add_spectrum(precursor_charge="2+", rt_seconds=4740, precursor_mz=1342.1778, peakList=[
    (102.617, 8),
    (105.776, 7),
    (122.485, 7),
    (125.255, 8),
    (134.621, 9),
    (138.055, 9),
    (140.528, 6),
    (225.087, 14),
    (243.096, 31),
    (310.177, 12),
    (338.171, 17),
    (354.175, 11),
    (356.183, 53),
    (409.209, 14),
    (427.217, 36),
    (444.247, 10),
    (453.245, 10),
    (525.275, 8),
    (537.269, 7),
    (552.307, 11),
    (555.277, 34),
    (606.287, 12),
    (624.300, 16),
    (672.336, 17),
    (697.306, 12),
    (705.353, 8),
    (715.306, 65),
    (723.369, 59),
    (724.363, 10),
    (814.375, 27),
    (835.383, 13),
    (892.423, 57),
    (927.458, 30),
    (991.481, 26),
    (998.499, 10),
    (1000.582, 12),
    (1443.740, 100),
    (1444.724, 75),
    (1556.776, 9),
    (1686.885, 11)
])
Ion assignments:
310.177: y2 +YK
525.275: y4 +NT
672.336: y5 +F
835.383: y6 +Y
892.423: y7 +G
991.481: y8 +V
1443.740: y12
243.096: b2 +[Acetyl]-EA
356.183: b3 +L
427.217: b4 +A
555.277: b5 +Q
715.306: b6 +C[Carbamidomethyl]
814.375: b7 +V
927.458: b8 +L
998.499: b9 +A
225.087: b2-H2O
338.171: b3-H2O
409.209: b4-H2O
537.269: b5-H2O
697.306: b6-H2O
354.175: internal PQQ
453.245: internal PQQV
Best candidate: [Acetyl]-EALAQC[Carbamidomethyl]VLAEIPQQVVGYFNTYK
Certainty: strong
Modifications: acetylation on the N-terminus and carbamidomethylation on C6 | Matched intensity: 68% | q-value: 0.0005 | Protein: Copine-3 (CPNE3, O75131) | Location: 501-523 | Species: Homo sapiens

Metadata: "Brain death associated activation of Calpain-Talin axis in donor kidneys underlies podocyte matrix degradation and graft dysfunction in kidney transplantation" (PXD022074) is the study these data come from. The sample originates from Homo sapiens. enzyme=trypsin. What were the spectra measured on? Q Exactive HF.